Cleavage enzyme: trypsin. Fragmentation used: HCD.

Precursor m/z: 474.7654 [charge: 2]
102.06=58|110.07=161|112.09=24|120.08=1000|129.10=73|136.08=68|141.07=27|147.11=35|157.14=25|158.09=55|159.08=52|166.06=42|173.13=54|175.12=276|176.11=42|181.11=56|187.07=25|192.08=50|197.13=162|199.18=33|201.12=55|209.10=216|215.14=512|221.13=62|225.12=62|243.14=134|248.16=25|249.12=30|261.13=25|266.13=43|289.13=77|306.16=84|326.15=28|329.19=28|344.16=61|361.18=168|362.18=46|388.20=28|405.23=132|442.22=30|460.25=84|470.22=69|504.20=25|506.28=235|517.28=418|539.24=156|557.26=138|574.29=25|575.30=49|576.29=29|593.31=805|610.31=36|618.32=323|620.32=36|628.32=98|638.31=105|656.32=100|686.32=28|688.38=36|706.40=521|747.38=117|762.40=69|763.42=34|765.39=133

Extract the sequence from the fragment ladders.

Given a precursor m/z of 474.7654 and a charge of 2+, the neutral mass equals 947.516 Da.

From a start of water plus a proton (19.018), the y ions read from the C-terminal end:
y1 175.12: +156.10 = R
y2 306.16: +131.04 = M
y3 405.23: +99.07 = V
y4 506.28: +101.05 = T
y5 593.31: +87.03 = S
y6 706.40: +113.09 = L/I
From the final y ion to the whole peptide (MH+): 242.12 = a gap, perhaps E + L/I, or K + N

Partial sequence: (242.12 Da)LSTVMR. Each L may be isoleucine.

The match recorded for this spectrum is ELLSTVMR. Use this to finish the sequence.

EL weighs 242.127, for the gap of 242.12.
Peptide mass: 947.511 Da (calculated).

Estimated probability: 99%
Fragment annotation: 102.06: a1 | 112.09: imm(R-NH3) | 158.09: y1-NH3 | 175.12: y1 | 215.14: a2 | 225.12: b2-H2O | 243.14: b2 | 289.13: y2-NH3 | 306.16: y2 | 388.20: y3-NH3 | 405.23: y3 | 506.28: y4 | 575.30: y5-H2O | 576.29: y5-NH3 | 593.31: y5 | 688.38: y6-H2O | 706.40: y6